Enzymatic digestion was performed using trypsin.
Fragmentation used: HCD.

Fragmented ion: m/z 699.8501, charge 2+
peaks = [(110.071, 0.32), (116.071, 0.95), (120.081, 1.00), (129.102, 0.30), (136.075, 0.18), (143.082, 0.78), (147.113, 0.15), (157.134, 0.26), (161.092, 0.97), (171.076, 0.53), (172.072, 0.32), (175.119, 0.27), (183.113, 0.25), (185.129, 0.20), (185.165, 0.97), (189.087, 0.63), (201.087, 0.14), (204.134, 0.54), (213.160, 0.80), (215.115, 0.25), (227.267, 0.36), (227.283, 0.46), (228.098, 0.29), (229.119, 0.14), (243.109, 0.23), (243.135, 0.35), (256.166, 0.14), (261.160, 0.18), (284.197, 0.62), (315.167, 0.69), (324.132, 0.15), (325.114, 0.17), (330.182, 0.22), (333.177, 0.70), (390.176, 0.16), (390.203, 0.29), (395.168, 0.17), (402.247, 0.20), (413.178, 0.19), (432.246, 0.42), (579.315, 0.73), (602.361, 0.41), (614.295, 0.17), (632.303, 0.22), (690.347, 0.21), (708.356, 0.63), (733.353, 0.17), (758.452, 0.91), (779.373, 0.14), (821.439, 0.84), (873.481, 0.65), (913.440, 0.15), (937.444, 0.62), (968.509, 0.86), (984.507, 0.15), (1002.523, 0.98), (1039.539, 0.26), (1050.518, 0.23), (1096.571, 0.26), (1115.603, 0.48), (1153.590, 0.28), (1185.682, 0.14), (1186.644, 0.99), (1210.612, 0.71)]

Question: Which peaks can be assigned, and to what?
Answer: y1 +K (147.113), y2 +G (204.134), y3 +E (333.177), y4 +V (432.246), y5 +F (579.315), y6 +E (708.356), y7 +L (821.439), y8 +F (968.509), y9 +A (1039.539), y10 +G (1096.571), y11 +G (1153.590), y12 +G (1210.612), b2 +ST (189.087), y1-H2O (129.102), y3-H2O (315.167), y6-H2O (690.347), b2-H2O (171.076), b3-H2O (228.098), b6-H2O (413.178), a2 (161.092), int. GGG (172.072), int. VE (229.119), int. GGGA (243.109), int. LE (243.135), int. FL (261.160), int. FLE (390.203), immonium F (120.081)

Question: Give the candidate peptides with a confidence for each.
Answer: STGGGAFLEFVEGK (0.99)

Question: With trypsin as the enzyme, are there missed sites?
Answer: There are none.

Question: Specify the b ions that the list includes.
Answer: b2.

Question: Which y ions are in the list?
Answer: y1, y2, y3, y4, y5, y6, y7, y8, y9, y10, y11 and y12.

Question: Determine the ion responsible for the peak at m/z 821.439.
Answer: The peak at m/z 821.439 is y7: the last 7 residues (LEFVEGK), charge 1+.